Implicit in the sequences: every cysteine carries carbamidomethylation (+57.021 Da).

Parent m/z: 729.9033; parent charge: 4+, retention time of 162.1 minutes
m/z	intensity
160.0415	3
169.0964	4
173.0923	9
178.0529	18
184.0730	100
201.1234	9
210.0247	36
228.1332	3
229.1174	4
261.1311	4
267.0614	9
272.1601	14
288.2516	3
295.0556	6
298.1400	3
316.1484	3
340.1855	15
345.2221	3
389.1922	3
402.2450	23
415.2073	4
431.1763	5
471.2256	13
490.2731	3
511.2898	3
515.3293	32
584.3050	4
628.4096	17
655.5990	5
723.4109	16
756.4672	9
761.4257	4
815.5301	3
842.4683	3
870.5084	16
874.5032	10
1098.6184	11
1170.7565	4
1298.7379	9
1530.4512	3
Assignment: TAVVSALEAMQQYIISLDINQLIGGLR
Reliability: 90%
Modifications: none
Molecular formula: C129H218N34O40S
Theoretical neutral mass: 2915.5790 Da
Mass error: +1.7 ppm
Intensity explained: 36%
Protein: Apolipoprotein B-100 (apoba, A0A1S3SQ44)
Residues: 2031-2057
Organism: Salmo salar
Residues whose order the peaks leave open: T1-A2, V4-A9, M10-I15, S16-L17, D18-I19, G25-R27
Annotated peaks: {"b2+": 173.0923, "internal IGG": 228.1332, "b3+": 272.1601, "internal SLD-H2O": 298.1400, "internal SLD": 316.1484, "y3+": 345.2221, "y4+": 402.2450, "b6-H2O+": 511.2898, "y5+": 515.3293, "y6+": 628.4096, "y7+": 756.4672, "b9+": 842.4683, "y8+": 870.5084, "y10+": 1098.6184, "y12+": 1298.7379}

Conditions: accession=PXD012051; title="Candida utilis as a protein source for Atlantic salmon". Organism: Salmo salar. The protease here was trypsin. Mass spectrometer: Q Exactive.